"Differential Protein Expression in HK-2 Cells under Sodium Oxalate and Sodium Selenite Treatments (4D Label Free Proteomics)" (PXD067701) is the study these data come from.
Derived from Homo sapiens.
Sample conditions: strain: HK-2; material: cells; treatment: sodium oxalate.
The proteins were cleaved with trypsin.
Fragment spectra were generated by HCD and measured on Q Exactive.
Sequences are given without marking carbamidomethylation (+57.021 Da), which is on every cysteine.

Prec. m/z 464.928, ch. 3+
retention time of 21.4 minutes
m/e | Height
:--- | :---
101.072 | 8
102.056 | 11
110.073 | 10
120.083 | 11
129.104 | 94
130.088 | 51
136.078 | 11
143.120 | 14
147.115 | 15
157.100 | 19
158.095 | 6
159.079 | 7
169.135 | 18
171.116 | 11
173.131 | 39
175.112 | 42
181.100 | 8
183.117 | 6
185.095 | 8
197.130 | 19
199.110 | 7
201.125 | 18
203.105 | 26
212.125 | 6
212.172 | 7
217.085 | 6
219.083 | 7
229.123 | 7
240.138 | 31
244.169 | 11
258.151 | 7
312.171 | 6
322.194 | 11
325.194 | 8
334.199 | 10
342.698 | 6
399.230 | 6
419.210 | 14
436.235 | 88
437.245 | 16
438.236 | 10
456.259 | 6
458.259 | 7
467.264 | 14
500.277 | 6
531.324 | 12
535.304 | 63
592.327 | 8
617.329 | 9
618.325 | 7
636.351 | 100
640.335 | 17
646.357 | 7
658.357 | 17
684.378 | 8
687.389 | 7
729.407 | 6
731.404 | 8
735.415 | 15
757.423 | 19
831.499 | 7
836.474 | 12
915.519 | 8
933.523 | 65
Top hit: TTEKPTVTVNFR
Conf.: 99%
Formula: C61H101N17O20
Calculated monoisotopic mass: 1391.7409 Da
Matched intensity: 57%
Backbone bonds with an ion: 9 of 11
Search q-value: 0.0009
Protein match: Eukaryotic translation initiation factor 4 gamma 1 (EIF4G1, Q04637)
Protein's organism: Homo sapiens
Cleavage: one end was not made by the enzyme
Order not shown by the fragments: E3-K4, F11-R12
Assignments:
322.194 y2
436.235 y3
535.304 y4
636.351 y5
735.415 y6
836.474 y7
933.523 y8
467.264 y8(2+)
646.357 y11(2+)
203.105 b2
658.357 b6
757.423 b7
158.095 y1-17
419.210 y3-17
915.519 y8-18
458.259 y8-18(2+)
185.095 b2-18
640.335 b6-18
175.112 a2
171.116 int. PT-28
173.131 int. TV-28
181.100 int. PT-18
199.110 int. PT
201.125 int. TV
399.230 int. PTVT
102.056 Imm-E
120.083 Imm-F